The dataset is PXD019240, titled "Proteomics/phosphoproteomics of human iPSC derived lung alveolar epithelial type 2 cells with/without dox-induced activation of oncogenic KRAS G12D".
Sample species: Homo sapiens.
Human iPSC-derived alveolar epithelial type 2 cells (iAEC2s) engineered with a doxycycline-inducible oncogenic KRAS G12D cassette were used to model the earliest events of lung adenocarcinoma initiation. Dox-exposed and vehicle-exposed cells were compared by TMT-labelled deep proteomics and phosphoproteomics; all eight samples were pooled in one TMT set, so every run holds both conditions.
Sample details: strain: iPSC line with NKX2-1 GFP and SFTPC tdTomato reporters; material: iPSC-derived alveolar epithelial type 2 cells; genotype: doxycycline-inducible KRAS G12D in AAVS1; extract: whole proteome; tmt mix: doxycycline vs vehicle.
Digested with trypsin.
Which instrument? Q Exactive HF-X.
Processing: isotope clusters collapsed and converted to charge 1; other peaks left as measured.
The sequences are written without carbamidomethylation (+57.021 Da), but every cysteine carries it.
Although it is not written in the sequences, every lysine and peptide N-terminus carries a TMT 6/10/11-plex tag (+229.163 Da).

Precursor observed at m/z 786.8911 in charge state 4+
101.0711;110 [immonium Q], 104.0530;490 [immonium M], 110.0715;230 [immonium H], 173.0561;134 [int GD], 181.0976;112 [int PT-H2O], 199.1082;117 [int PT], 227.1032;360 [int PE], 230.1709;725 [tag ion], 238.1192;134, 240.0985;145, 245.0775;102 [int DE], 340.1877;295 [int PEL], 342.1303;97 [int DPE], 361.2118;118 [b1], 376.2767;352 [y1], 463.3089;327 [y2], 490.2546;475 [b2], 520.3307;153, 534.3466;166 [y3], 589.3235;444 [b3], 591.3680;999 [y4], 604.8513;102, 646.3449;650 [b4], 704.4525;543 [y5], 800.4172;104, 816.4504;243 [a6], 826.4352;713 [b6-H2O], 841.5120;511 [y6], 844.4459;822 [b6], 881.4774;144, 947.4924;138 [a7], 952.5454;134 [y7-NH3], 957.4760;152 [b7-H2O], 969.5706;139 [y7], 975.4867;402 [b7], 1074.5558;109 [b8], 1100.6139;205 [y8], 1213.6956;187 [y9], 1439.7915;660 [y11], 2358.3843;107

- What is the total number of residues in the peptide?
  It has 25 residues.

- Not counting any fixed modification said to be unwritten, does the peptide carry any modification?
  No modification to report.

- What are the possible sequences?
  MEVGPTMVGDEQSDPELMQHLGASK (prob. 99%)

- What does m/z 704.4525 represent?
  The peak at m/z 704.4525 comes from y5, that is, the last 5 residues (LGASK), charge 1+.

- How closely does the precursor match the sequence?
  The theoretical value, m/z 786.8909, yields a relative error of +0.3 ppm.

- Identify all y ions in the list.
  y1, y2, y3, y4, y5, y6, y7, y8, y9 and y11.